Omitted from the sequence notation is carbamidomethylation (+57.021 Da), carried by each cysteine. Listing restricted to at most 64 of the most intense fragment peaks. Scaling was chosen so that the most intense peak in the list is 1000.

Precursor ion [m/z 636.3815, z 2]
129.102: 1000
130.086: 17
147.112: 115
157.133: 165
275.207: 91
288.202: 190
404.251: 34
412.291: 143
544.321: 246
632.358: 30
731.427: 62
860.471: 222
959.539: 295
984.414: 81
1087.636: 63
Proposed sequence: ALKVEVLDEKK
Reliability: confident
Alternatives: none in contention
Intensity explained: 90%
Species: Pseudomonas putida
Neutral mass: 1270.748 Da
Ion assignments:
* 147.112 = y1
* 275.207 = y2
* 404.251 = y3
* 632.358 = y5
* 731.427 = y6
* 860.471 = y7
* 959.539 = y8
* 1087.636 = y9
* 544.321 = y9²⁺
* 412.291 = b4
* 129.102 = y1-H2O
* 130.086 = y1-NH3
* 157.133 = a2

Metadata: Sample species: Pseudomonas putida KT2440. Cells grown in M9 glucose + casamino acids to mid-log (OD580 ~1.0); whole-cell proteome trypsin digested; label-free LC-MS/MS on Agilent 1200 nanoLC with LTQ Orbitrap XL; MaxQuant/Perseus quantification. Conditions of this sample: strain: PaW85 (KT2440 isogenic); material: whole cells; genotype: wild type; medium: M9 glucose + casamino acids; time: mid-log phase. The sample was digested using trypsin. Spectra from LTQ Orbitrap XL.